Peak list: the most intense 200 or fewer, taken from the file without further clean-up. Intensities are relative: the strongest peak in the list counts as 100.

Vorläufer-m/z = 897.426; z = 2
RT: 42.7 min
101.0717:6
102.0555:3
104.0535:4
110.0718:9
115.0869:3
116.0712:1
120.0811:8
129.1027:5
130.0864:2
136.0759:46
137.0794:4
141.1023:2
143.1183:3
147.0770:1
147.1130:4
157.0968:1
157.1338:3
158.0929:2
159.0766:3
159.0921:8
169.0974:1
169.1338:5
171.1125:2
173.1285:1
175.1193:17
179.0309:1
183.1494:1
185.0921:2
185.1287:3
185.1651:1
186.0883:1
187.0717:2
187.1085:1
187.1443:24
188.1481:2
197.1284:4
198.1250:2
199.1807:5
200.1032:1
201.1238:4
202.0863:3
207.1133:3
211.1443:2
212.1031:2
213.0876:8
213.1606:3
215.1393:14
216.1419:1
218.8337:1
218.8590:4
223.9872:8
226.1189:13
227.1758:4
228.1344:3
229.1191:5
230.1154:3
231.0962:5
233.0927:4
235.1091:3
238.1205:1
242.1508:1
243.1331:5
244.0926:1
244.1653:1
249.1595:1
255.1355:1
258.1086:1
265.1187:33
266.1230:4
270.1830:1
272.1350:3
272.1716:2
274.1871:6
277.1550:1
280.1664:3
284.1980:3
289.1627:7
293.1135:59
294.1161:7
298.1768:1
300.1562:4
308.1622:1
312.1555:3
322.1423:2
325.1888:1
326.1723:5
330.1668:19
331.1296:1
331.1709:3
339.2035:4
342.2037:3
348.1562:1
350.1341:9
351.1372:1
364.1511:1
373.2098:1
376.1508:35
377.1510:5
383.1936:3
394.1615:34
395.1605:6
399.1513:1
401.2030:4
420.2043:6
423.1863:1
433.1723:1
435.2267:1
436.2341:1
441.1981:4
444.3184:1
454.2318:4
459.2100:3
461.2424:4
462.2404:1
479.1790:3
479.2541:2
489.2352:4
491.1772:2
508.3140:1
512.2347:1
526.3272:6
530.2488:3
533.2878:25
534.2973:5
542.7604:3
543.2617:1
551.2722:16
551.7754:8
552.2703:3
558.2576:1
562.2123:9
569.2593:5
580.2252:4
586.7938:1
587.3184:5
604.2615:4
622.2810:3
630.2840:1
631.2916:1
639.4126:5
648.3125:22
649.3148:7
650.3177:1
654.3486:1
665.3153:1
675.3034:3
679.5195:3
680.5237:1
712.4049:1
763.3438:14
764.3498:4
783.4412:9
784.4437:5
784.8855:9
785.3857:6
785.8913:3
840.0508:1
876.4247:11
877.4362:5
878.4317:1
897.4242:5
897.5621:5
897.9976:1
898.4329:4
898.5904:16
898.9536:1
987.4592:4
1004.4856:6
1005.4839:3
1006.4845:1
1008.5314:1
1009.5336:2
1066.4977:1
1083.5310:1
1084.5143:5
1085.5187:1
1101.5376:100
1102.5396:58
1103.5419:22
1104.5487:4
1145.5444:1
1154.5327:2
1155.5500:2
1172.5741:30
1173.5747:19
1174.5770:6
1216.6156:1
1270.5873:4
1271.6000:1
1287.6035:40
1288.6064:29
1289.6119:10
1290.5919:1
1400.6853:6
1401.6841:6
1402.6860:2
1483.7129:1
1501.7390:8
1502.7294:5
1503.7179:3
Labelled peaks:
mz,ion
1101.5376,y9
293.1135,b2
1102.5396,y9 iso1
136.0759,imm(Y)
1287.6035,y11
376.1508,b3-H2O
394.1615,b3
265.1187,a2
1172.5741,y10
1288.6064,y11 iso1
533.2878,y4
187.1443,internal-TI-CO
648.3125,y5
1103.5419,y9 iso2
1173.5747,y10 iso1
330.1668,internal-TID
175.1193,y1
551.2722,y9++
763.3438,y6
215.1393,internal-TI
226.1189,internal-PQ
876.4247,y7
1289.6119,y11 iso2
1501.7390,y13
551.7754,y9++ iso1
213.0876,internal-ET-H2O
649.3148,y5 iso1
294.1161,b2 iso1
289.1627,y2
1400.6853,y12
1401.6841,y12 iso1
420.2043,y3
1174.5770,y10 iso2
1004.4856,y8
101.0717,imm(Q)
229.1191,internal-ID
897.4242,precursor++
231.0962,internal-ET
377.1510,b3-H2O iso1
1502.7294,y13 iso1
569.2593,internal-PQIDD
1084.5143,y9-NH3
604.2615,b5-H2O
197.1284,internal-TI-H2O
300.1562,internal-IDA
266.1230,a2 iso1
454.2318,internal-PQID
489.2352,b4-H2O
339.2035,internal-PQI
764.3498,y6 iso1
104.0535,imm(M)
137.0794,imm(Y) iso1
201.1238,internal-ID-CO
987.4592,y8-NH3
401.2030,internal-TIDA
1104.5487,y9 iso3
159.0766,internal-DA-CO
1005.4839,y8 iso1
459.2100,internal-ETID
272.1350,y2-NH3
675.3034,b6-H2O
331.1709,internal-TID iso1
102.0555,imm(E)
312.1555,internal-TID-H2O
542.7604,y9-NH3++
187.0717,internal-DA
1402.6860,y12 iso2
141.1023,internal-AP-CO
198.1250,internal-PQ-CO
158.0929,y1-NH3
1155.5500,y10-NH3
188.1481,internal-TI-CO iso1
169.0974,internal-AP
1085.5187,y9-NH3 iso1
242.1508,internal-QI
1006.4845,y8 iso2
1083.5310,y9-H2O
1483.7129,y13-H2O
650.3177,y5 iso2
543.2617,y9-NH3++ iso1
586.7938,y10++
216.1419,internal-TI iso1
Plausible peptides:
1) YETIDAPQIDDLMNR 99%
Modified residues: none; Intensity explained: 73%; Backbone bonds with an ion: 13 of 14; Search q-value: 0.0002; Precursor neutral mass: 1792.837 Da

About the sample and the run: Protein cleavage by trypsin. Instrument: Q Exactive.